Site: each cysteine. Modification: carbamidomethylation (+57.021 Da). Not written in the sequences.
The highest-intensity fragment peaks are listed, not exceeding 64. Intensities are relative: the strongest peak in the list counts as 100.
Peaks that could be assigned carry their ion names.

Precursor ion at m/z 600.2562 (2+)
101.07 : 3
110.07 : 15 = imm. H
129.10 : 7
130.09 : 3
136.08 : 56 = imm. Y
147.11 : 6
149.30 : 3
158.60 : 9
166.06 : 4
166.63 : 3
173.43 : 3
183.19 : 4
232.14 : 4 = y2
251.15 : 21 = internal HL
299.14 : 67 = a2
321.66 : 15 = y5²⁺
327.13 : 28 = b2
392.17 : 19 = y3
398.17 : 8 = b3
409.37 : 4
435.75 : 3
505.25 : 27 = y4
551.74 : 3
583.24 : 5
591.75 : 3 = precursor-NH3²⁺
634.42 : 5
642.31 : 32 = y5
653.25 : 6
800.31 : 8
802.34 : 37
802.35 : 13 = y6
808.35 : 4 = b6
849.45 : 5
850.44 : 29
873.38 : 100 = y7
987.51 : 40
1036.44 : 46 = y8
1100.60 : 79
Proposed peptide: YYACHLCGR
Match probability: 99%
Mods: only the fixed ones | Formula: C51H74N16O14S2 | Calculated mass: 1198.5012 Da | Error: -2.8 ppm | Share of listed intensity explained: 63% | Bond coverage: 7 of 8 | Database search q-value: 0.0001 | Protein: Zinc finger and BTB domain-containing protein 2 (ZBTB2, Q8N680) | Organism: Homo sapiens

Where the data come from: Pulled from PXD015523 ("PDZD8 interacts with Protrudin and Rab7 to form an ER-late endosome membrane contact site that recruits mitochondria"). The sample derives from Homo sapiens. Conditions of this sample: strain: HCT116; material: cells; treatment: DSP crosslinking; extract: immunoprecipitation, on-bead tryptic digest. The enzyme used for digestion was trypsin. Acquired on Q Exactive Plus. Where isotope peaks gave a fragment's charge, it was converted to its singly charged m/z.